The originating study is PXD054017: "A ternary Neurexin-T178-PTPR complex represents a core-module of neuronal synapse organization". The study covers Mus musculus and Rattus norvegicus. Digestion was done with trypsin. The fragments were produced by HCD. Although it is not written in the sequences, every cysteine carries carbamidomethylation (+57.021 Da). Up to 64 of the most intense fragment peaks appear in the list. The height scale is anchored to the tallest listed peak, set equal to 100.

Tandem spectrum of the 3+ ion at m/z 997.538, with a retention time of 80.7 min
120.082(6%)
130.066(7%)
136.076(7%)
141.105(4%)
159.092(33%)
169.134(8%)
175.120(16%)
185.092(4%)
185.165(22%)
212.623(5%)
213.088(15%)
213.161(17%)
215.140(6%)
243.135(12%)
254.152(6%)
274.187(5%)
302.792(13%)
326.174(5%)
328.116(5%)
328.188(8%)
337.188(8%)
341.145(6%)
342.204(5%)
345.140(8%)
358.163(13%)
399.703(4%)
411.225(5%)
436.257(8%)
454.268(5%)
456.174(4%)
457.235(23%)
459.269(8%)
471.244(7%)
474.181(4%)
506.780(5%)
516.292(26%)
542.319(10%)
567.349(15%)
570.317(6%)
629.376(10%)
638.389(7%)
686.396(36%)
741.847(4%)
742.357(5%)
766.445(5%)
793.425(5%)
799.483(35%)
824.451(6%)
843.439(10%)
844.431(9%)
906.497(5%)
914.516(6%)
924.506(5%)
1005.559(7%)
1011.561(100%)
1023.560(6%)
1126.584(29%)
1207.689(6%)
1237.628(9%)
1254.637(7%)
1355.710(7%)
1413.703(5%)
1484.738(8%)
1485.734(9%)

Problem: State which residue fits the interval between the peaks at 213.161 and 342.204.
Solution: The observed gap, 129.043, agrees with the residue mass of glutamate (E), 129.043.

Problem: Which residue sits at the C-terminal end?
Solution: Arginine, written R.

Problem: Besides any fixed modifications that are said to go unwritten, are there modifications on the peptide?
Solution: None.

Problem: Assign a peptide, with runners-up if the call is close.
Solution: VLEDLPVGTVIAWLETQDPDLGLGGQVR 99%

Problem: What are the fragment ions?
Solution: imm(W) at 159.092; y1 at 175.120; internal DP-CO at 185.092; a2 at 185.165; internal DP at 213.088; b2 at 213.161; internal LE-CO at 215.140; internal LE at 243.135; internal PVG at 254.152; y2 at 274.187; internal DLP at 326.174; internal DPD at 328.116; internal QDP at 341.145; b3 at 342.204; internal TQD at 345.140; internal LED at 358.163; internal PVGTV at 454.268; internal QDPD at 456.174; b4 at 457.235; y4 at 459.269; internal LEDL at 471.244; y5 at 516.292; a5 at 542.319; internal PVGTVI at 567.349; b5 at 570.317; y6 at 629.376; y7 at 686.396; b7 at 766.445; y8 at 799.483; b9-H2O at 906.497; y9 at 914.516; b9 at 924.506; b10-H2O at 1005.559; y10 at 1011.561; y11 at 1126.584; b12 at 1207.689; y12-NH3 at 1237.628; y12 at 1254.637; y13 at 1355.710; y14 at 1484.738; y14 isotope at 1485.734

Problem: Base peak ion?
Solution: That's y10 at m/z 1011.561, in other words the last 10 residues (PDLGLGGQVR), charge 1+.

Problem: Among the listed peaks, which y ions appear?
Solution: y1, y2, y4, y5, y6, y7, y8, y9, y10, y11, y12, y13 and y14.